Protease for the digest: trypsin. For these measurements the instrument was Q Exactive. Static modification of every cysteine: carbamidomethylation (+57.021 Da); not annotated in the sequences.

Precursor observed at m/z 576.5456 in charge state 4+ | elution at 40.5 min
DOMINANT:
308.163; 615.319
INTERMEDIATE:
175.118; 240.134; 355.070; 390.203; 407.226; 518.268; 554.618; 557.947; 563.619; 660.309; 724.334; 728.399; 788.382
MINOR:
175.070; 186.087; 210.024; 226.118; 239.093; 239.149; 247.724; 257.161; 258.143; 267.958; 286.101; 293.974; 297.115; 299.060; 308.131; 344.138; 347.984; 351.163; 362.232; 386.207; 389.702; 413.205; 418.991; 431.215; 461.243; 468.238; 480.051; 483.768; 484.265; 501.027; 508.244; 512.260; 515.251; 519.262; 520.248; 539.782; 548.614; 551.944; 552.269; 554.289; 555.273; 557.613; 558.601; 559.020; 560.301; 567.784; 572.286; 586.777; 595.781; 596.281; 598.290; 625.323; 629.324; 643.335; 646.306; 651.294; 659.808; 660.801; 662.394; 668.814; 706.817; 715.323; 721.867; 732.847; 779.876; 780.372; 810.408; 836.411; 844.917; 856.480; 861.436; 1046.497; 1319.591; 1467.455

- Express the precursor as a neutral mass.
  2302.153 Da, which is the difference m/z − 1.00728 multiplied by 4.

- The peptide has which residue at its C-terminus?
  Arginine [R].

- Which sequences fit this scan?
  #1 SSEKKATEGQGSEQKIPGATNR (confident)

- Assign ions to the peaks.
  175.12 [y_1]; 390.20 [y_3]; 461.24 [y_4]; 518.27 [y_5]; 615.32 [y_6]; 308.16 [y_6^2]; 728.40 [y_7]; 856.48 [y_8]; 629.32 [y_12^2]; 721.87 [y_14^2]; 175.07 [b_2]; 560.30 [b_5]; 861.44 [b_8]; 431.22 [b_8^2]; 1046.50 [b_10]; 552.27 [b_11^2]; 595.78 [b_12^2]; 1319.59 [b_13]; 660.31 [b_13^2]; 724.33 [b_14^2]; 788.38 [b_15^2]; 844.92 [b_16^2]; 563.62 [b_16^3]; 598.29 [y_6-NH3]; 483.77 [y_9-H2O^2]; 484.27 [y_9-NH3^2]; 286.10 [b_3-H2O]; 515.25 [b_10-NH3^2]; 586.78 [b_12-H2O^2]; 651.29 [b_13-H2O^2]; 715.32 [b_14-H2O^2]; 779.88 [b_15-NH3^2]; 836.41 [b_16-NH3^2]; 572.29 [prec-NH3^4]; 186.09 [int GQ]; 226.12 [int PGA]; 240.13 [int EK-H2O]; 257.16 [int QK]; 258.14 [int EK]; 596.28 [b_12^2+i]; 780.37 [b_15-NH3^2+i]